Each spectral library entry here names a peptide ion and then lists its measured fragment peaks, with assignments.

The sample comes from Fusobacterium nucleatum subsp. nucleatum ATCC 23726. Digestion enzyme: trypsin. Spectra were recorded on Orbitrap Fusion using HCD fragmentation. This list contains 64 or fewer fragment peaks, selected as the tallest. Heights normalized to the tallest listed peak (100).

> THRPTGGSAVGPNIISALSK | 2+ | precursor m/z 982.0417
173.451; 17% / 175.119; 8% / 201.124; 8% "internal IS" / 212.103; 14% "internal PN" / 216.134; 12% "y2-H2O" / 234.145; 46% "y2" / 239.114; 16% "b2" / 254.150; 7% "internal VGP" / 269.125; 16% "internal GPN" / 272.161; 7% "internal ISA" /
325.188; 8% "internal PNI" / 347.230; 26% "y3" / 354.215; 11% / 368.230; 5% / 382.210; 12% "internal GPNI" / 395.216; 28% "b3" / 418.267; 17% "y4" / 425.252; 7% / 433.218; 9% / 482.753; 6% "b10++" /
505.299; 45% "y5" / 511.263; 14% "b11++" / 559.792; 7% "b12++" / 594.303; 8% / 602.814; 15% / 607.808; 5% "b13-H2O++" / 616.812; 100% "b13++" / 618.383; 18% "y6" / 636.392; 7% / 650.845; 8% /
651.344; 10% / 659.357; 43% / 664.845; 6% "b14-NH3++" / 673.354; 89% "b14++" / 729.897; 24% "b15++" / 764.408; 32% "b16-H2O++" / 773.413; 17% "b16++" / 799.926; 26% "b17-H2O++" / 808.931; 15% "b17++" / 837.434; 12% "a9" /
865.432; 25% "b9" / 865.974; 5% / 936.504; 31% "a10" / 937.572; 7% / 964.499; 82% "b10" / 973.037; 10% "p-H2O++" / 993.523; 6% "a11" / 999.586; 12% "y10" / 1021.520; 47% "b11" / 1204.623; 5% "a13" /
1230.644; 6% / 1232.617; 24% "b13" / 1317.705; 28% "a14" / 1345.701; 18% "b14" / 1430.789; 28% "a15" / 1458.785; 19% "b15" / 1517.821; 6% "a16" / 1545.816; 6% "b16" / 1568.865; 9% "y17" / 1588.858; 14% "a17" /
1616.856; 11% "b17" / 1617.834; 6% / 1701.947; 9% "a18" / 1729.939; 7% "b18"
Chance of being right: 0.99